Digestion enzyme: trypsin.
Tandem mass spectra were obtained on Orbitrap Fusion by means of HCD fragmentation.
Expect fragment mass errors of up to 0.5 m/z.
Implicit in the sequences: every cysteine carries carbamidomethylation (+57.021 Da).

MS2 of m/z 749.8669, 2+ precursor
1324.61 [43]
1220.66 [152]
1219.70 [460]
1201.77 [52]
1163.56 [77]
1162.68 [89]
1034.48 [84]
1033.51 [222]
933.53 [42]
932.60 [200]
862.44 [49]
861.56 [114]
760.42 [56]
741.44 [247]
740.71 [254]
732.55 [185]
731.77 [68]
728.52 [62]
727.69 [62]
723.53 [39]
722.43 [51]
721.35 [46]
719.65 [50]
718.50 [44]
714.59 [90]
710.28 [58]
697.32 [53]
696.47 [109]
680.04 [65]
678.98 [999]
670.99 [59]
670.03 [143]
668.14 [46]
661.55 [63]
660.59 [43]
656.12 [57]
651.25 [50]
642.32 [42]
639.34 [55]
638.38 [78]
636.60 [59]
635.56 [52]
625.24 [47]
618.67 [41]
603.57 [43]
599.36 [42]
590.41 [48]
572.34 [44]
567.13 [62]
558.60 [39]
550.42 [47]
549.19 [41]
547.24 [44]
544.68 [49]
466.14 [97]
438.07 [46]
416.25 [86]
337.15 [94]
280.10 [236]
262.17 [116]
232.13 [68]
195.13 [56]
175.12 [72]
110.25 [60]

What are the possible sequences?
AAHGETATNTEALGR (confidence 0.99)

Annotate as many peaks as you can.
y1 +R 175.12, y2 +G 232.13, y4 +AL 416.25, y7 +NTE 760.42, y8 +T 861.56, y9 +A 932.60, y10 +T 1033.51, y11 +E 1162.68, y12 +G 1219.70, y13^2 +H 678.98, y14^2 +A 714.59, b3 +AAH 280.10, b4 +G 337.15, b5 +E 466.14, b6 +T 567.13, b7 +A 638.38, b14 1324.61, y13-H2O^2 670.03, b3-H2O 262.17, b6-H2O 549.19, b8-H2O 721.35, parent-H2O^2 740.71, y8+i 862.44, y9+i 933.53, y10+i 1034.48, y11+i 1163.56, y12+i 1220.66

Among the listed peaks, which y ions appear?
y1, y2, y4, y7, y8, y9, y10, y11, y12, y13 and y14.